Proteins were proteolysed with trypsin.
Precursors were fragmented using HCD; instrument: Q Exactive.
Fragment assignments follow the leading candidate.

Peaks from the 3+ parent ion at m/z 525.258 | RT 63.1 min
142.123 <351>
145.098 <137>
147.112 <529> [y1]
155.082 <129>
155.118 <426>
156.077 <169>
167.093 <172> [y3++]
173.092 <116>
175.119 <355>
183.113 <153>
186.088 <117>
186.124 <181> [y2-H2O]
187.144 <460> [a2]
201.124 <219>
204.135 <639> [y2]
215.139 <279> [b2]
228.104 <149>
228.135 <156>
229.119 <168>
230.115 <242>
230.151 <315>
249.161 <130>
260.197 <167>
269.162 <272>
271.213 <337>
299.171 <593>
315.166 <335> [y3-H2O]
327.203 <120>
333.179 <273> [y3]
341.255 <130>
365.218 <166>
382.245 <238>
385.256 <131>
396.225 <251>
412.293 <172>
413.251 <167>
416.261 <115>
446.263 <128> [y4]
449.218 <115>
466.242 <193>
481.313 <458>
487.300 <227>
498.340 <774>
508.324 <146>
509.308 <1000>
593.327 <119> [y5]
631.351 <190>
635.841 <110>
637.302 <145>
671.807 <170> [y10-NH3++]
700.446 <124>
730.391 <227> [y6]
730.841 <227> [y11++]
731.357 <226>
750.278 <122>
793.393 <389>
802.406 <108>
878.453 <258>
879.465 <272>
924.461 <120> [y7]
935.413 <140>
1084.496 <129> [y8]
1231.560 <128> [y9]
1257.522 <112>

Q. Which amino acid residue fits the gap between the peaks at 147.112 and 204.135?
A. A gap of 57.023 fits glycine (G), residue mass 57.021.

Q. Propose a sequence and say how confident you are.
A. ITQFC(cam)H(cam)HFLEGK
Estimated probability: 0.90
Close rivals: nothing close

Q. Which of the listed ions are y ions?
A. y1, y2, y3, y4, y5, y6, y7, y8, y9 and y11.